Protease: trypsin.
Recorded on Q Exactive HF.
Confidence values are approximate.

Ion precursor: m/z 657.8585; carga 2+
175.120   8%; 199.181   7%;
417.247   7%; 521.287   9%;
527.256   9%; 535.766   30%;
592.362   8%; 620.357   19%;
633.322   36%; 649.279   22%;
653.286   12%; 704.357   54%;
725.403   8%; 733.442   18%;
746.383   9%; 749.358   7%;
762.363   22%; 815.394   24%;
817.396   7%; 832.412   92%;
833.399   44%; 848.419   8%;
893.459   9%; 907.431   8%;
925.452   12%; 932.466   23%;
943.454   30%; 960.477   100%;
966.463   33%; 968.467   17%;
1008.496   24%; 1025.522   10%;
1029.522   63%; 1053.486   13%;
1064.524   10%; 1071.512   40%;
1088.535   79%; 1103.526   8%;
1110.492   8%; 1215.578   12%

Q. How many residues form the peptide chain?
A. Length: 11 residues.

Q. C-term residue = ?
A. Arginine, i.e. R.

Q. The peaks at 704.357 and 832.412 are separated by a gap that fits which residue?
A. Measured gap 128.055 versus residue mass 128.059: a match to glutamine (Q).

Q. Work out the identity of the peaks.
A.
175.12: y1 +R
417.25: y3 +LE
633.32: y5 +SE
704.36: y6 +A
832.41: y7 +Q
960.48: y8 +Q
1088.54: y9 +Q
815.39: y7-17
943.45: y8-17
1071.51: y9-17
535.77: y9-18^2
199.18: a2

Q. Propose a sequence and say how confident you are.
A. LLQQQASELER
Certainty: 0.99
Apparently also in the isolation window: VGEPVALSEEER, charge 2, m/z 657.83; its peaks: y5 649.28, y6 762.36, y7 833.40, y8 932.47, y9 1029.52